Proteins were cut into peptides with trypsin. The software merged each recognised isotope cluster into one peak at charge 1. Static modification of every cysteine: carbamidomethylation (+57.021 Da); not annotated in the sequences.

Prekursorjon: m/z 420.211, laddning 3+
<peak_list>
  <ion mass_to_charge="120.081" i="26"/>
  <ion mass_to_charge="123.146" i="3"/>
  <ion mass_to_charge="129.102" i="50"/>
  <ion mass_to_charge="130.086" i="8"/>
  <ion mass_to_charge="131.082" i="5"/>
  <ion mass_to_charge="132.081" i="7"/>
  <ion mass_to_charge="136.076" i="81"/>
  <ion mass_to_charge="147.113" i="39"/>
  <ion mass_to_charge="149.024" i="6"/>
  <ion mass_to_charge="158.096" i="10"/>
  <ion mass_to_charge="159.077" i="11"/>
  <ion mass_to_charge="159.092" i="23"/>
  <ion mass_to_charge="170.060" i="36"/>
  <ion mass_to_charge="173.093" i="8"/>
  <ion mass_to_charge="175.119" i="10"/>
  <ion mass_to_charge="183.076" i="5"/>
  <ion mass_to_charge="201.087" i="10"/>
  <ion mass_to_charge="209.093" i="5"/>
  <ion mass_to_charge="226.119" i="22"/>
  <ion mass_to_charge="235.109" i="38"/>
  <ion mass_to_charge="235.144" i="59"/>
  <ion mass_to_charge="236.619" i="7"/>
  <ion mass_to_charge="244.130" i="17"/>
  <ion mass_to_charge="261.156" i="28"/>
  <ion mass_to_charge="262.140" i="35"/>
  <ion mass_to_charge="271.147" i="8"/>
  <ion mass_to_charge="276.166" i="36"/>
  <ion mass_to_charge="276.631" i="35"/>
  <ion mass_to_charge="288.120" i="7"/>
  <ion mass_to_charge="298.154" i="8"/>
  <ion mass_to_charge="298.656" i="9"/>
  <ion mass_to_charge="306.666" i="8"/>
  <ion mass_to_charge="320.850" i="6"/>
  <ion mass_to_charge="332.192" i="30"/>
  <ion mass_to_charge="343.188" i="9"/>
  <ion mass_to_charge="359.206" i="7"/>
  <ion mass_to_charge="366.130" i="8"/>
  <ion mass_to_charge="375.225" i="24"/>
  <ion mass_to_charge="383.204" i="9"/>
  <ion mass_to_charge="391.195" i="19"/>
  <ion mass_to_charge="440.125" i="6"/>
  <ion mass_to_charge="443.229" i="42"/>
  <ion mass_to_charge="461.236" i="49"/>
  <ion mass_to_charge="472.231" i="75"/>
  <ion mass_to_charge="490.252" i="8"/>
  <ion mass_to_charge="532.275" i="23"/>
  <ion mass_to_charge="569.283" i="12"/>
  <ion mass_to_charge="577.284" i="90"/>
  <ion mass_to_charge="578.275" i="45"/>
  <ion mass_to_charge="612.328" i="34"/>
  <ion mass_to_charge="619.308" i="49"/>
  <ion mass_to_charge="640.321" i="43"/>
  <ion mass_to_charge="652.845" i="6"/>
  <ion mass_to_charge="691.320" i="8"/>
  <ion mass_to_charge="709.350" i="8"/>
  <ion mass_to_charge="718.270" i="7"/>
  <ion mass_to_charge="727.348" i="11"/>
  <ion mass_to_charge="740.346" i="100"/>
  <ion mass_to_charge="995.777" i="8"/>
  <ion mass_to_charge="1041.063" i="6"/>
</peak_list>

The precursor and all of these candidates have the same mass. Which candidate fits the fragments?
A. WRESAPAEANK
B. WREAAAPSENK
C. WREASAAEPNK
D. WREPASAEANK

Choice D (WREPASAEANK). In terms of matched b and y ions, the counts are 10 for A, 6 for B, 7 for C and 13 for D.

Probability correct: 99%
Fragment assignments: y1-H2O at 129.102, y1-NH3 at 130.086, y2++ at 131.082, y1 at 147.113, imm. W at 159.092, b3++ at 236.619, y2-NH3 at 244.130, y2 at 261.156, b4-NH3++ at 276.631, int(SAE) at 288.120, y3 at 332.192, b2 at 343.188, int(REP) at 383.204, y4-H2O at 443.229, y4 at 461.236, b3 at 472.231, y5 at 532.275, b4 at 569.283, a5 at 612.328, y6 at 619.308, b5 at 640.321, b6 at 727.348